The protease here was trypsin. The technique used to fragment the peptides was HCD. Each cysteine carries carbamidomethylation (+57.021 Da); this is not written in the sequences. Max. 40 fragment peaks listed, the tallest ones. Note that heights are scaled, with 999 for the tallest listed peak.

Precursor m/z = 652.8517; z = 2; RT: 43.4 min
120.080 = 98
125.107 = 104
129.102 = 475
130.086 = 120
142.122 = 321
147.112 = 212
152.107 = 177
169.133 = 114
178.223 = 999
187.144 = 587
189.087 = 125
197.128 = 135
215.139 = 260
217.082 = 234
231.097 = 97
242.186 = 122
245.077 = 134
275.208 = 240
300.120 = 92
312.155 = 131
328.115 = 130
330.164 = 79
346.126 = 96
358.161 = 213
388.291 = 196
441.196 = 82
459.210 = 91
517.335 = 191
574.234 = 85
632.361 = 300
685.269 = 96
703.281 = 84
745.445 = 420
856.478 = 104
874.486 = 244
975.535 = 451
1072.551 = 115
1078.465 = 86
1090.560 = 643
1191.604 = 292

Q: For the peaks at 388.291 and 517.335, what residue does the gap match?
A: Measured gap 129.044 versus residue mass 129.043: a match to glutamate (E).

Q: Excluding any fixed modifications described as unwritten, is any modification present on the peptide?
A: No.

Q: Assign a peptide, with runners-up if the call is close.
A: LTDTELDELKK
Probability: 0.99

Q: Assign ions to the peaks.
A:
- y1, 147.112
- y2, 275.208
- y3, 388.291
- y4, 517.335
- y5, 632.361
- y6, 745.445
- y7, 874.486
- y8, 975.535
- y9, 1090.560
- y10, 1191.604
- b2, 215.139
- b3, 330.164
- y1-H2O, 129.102
- y1-NH3, 130.086
- y7-H2O, 856.478
- y9-H2O, 1072.551
- b2-H2O, 197.128
- b3-H2O, 312.155
- a2, 187.144
- int(TD-CO), 189.087
- int(TD), 217.082
- int(TE), 231.097
- int(LK), 242.186
- int(DE), 245.077
- int(DTE-H2O), 328.115
- int(DTE), 346.126
- int(ELD), 358.161
- int(DTEL), 459.210

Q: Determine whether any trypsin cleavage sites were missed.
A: Missed cleavage count: 1; located after K10.